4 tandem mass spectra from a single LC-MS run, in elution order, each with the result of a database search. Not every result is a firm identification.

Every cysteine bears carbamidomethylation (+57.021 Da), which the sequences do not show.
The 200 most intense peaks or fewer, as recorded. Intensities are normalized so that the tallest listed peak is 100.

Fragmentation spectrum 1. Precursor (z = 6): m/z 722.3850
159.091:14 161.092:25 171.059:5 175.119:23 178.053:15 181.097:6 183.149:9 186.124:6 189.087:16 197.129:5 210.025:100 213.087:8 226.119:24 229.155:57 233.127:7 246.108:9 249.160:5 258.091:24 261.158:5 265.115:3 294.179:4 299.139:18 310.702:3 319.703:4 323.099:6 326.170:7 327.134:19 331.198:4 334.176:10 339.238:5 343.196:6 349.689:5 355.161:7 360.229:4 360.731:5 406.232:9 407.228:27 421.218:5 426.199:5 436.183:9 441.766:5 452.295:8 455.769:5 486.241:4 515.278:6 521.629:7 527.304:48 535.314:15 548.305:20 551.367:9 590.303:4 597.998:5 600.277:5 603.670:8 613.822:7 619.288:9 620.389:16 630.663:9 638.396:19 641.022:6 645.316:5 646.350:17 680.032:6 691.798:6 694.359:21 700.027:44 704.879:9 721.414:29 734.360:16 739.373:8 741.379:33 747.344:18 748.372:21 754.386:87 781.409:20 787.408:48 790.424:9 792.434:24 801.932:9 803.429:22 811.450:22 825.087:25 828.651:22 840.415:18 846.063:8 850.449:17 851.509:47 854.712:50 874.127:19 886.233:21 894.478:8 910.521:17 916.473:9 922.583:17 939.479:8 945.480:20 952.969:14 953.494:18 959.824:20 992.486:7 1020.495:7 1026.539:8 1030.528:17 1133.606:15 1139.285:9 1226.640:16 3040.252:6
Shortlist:
* RVPVVSVNVPGGSPFGFPEKDTGIPQEAQTQTTIAWKPYK via the M+3 peak (60%)
* another sequence or form (40%)
Interpreted peaks:
Imm-W	159.091
b6^2	319.703
b7-H2O^2	360.229
b7-NH3^2	360.731
y3	407.228
b4	452.295
y4	535.314
b5	551.367
b6-H2O	620.389
y16^3	630.663
b6	638.396
y6	792.434
b8	851.509
y16^2	945.480
b19-NH3^2	953.494
y18^2	1030.528

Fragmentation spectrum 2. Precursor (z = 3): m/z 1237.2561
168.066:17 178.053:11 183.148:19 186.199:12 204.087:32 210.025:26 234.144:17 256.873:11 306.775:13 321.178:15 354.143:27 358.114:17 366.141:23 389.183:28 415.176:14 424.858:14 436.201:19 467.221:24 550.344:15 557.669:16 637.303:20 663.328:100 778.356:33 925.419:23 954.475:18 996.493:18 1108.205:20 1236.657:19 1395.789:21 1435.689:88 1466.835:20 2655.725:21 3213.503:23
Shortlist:
* ATLTMNKDGLATSGTTTLQGPFTMENTFN(+0.98)GGIDSSK via the M+2 peak (60%)
* another sequence or form (40%)
Interpreted peaks:
y2	234.144
y3	321.178
y4	436.201
y7	663.328
y8	778.356
y9	925.419

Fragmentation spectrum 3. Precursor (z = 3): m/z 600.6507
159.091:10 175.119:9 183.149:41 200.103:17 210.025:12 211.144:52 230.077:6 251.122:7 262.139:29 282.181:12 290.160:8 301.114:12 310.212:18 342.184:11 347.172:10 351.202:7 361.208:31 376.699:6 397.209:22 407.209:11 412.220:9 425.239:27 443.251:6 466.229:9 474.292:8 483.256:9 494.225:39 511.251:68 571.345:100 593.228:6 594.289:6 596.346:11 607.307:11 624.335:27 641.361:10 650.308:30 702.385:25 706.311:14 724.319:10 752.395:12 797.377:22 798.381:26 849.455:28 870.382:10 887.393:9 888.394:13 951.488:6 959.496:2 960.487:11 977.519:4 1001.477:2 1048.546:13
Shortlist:
* PIADNLQAQFMPLVDK (99%)
Modified residues: none
Formula: C81H130N20O24S
Matched intensity: 71%
Residues the ladder does not order: P1-I2, D15-K16
Interpreted peaks:
a2	183.149
internal QA	200.103
b2	211.144
internal DN	230.077
y2	262.139
b3	282.181
internal ADN	301.114
internal PLV	310.212
internal MPL	342.184
internal AQF	347.172
y3	361.208
b4	397.209
internal PLVD	425.239
y4	474.292
a5	483.256
b5-NH3	494.225
b5	511.251
y5	571.345
b6-NH3	607.307
b6	624.335
y6	702.385
b7	752.395
y7	849.455
b9	951.488
y8-H2O	959.496
y8-NH3	960.487
y8	977.519
y9	1048.546

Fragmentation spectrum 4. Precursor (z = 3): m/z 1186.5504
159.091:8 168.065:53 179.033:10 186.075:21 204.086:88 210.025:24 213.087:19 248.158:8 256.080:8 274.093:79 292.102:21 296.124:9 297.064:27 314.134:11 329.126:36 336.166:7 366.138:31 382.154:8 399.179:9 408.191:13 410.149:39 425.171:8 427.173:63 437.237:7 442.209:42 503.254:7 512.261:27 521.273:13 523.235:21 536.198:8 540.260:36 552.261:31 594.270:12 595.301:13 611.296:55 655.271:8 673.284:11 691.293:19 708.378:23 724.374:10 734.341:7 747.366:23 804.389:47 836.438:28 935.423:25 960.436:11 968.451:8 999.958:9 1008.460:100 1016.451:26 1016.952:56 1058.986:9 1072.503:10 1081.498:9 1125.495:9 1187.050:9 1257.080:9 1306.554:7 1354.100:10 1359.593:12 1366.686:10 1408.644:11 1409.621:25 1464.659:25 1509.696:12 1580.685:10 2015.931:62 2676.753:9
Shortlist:
* H(+15.99)CILAIQPDTEFTPPELDASSFHMGPELCTK (40%)
* another sequence or form (60%)
Interpreted peaks:
y2	248.158
internal PDT-H2O	296.124
internal PDT	314.134
a3	399.179
y3	408.191
b3	427.173
internal PPEL	437.237
y4-H2O	503.254
a4	512.261
y4	521.273
b4	540.260
internal PPELD	552.261
b5	611.296
internal PDTEFT	691.293
b6	724.374
y6	747.366
y7	804.389
y8	935.423
y18-NH3^2	999.958
y18^2	1008.460
y19^2	1058.986
y9	1072.503
y25-H2O^2	1408.644
y13	1464.659
y27^2	1509.696
y18	2015.931

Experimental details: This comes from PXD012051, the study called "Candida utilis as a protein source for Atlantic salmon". Taxon: Salmo salar. Conditions of this sample: material: blood plasma. The protease used was trypsin. The spectra were recorded on Q Exactive.